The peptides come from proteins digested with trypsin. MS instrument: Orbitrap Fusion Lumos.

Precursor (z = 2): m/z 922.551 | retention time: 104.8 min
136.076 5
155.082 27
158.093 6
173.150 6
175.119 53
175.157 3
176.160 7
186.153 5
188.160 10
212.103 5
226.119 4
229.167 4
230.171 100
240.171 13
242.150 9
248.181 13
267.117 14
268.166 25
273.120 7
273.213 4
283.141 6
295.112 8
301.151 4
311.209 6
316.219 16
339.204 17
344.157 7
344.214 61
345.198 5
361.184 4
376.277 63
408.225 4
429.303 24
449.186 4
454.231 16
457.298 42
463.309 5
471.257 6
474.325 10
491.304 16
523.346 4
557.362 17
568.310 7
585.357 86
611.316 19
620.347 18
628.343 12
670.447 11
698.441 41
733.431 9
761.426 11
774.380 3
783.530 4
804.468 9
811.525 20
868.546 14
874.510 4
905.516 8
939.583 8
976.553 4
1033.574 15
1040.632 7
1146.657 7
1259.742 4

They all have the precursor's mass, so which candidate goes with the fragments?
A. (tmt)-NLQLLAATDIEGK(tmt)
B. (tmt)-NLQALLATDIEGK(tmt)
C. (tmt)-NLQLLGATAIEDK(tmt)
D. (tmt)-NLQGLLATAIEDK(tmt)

Pick C, (tmt)-NLQLLGATAIEDK(tmt).

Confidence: secure
Assigned peaks: 230.171 [tag ion]; 242.150 [internal-LQ]; 301.151 [internal-GATA]; 316.219 [a1]; 344.214 [b1]; 376.277 [y1]; 429.303 [a2]; 457.298 [b2]; 491.304 [y2]; 557.362 [a3]; 585.357 [b3]; 620.347 [y3]; 670.447 [a4]; 698.441 [b4]; 733.431 [y4]; 783.530 [a5]; 804.468 [y5]; 811.525 [b5]; 868.546 [b6]; 905.516 [y6]; 939.583 [b7]; 976.553 [y7]; 1033.574 [y8]; 1040.632 [b8]; 1146.657 [y9]; 1259.742 [y10]